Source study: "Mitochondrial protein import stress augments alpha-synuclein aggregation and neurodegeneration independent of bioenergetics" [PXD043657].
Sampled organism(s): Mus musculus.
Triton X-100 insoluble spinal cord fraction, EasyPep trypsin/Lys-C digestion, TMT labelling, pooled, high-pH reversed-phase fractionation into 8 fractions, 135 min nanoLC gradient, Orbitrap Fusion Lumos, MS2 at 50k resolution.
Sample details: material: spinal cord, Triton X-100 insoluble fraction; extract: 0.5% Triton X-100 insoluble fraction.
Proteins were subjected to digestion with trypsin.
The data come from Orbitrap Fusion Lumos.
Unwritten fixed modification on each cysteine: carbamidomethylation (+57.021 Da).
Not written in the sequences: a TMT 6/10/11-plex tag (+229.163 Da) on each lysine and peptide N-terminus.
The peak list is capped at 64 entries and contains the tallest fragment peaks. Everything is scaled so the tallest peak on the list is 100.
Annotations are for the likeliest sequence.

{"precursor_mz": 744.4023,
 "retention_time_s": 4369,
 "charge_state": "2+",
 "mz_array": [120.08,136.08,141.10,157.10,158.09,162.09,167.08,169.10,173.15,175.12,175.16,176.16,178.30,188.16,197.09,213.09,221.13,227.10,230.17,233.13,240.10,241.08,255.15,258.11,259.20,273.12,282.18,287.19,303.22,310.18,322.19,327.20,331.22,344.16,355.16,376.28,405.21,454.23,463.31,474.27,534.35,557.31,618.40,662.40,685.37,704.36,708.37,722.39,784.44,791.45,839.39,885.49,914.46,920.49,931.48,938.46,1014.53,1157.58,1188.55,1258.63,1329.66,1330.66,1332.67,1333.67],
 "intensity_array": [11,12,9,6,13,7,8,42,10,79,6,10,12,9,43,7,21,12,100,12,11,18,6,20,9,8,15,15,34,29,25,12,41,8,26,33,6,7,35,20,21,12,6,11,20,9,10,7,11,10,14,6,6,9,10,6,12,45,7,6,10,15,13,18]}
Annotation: 158.09 y1-17, 175.12 y1, 230.17 intact tag, 273.12 y2-17, 303.22 a1, 331.22 b1, 344.16 y3-17, 355.16 internal-PEQ, 454.23 internal-PEQV, 474.27 y4, 557.31 b3, 685.37 b4, 704.36 y6, 784.44 b5, 885.49 b6, 914.46 y8-17, 931.48 y8, 1014.53 b7, 1157.58 y10
Potential peptides:
* TPEQVTEIAN[Deamidated]R (0.99)
Mods: deamidation on N10 | Theoretical neutral mass: 1486.7830 Da | Precursor mass error: +4.7 ppm | Organism: Mus musculus | Residues whose order the peaks leave open: P2-E3, I8-N10